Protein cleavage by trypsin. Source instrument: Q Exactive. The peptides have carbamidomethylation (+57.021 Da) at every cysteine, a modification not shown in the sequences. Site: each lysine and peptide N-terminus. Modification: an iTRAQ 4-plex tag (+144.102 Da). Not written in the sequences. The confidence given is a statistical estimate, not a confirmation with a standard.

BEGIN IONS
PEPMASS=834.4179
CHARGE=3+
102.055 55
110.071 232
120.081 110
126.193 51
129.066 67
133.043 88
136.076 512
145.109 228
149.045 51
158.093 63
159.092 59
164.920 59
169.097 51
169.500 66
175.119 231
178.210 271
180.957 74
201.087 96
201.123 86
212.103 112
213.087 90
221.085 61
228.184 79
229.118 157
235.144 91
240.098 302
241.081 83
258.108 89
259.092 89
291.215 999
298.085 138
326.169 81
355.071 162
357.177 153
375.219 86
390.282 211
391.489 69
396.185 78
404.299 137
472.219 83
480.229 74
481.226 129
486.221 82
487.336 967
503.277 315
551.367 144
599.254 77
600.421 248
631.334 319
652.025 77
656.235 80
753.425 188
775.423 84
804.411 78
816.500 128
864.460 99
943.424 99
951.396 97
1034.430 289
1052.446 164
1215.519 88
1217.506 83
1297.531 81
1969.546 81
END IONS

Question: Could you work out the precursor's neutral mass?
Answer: 2500.232 Da, calculated as (m/z − 1.00728) × 3.

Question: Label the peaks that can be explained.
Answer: y1 +K 291.215, y2 +V 390.282, y3 +P 487.336, y4 +L 600.421, y6 +TD 816.500, b2 +MV 375.219, b3 +Q 503.277, b4 +Q 631.334, b6 +CC 951.396, b7 +T 1052.446, b8 +Y 1215.519, b7-H2O 1034.430, VE-CO internal 201.123, VE internal 229.118, EE-H2O internal 241.081, EE internal 259.092, DLP internal 326.169, immonium E 102.055, immonium C(cam) 133.043, immonium Y 136.076, cleaved tag 145.109

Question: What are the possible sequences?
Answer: MVQQCCTYVEEITDLPVK - 0.99

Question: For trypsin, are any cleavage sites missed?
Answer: No, none.

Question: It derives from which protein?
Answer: 26S proteasome non-ATPase regulatory subunit 12 (Psmd12, Q9D8W5), residues 104 to 121.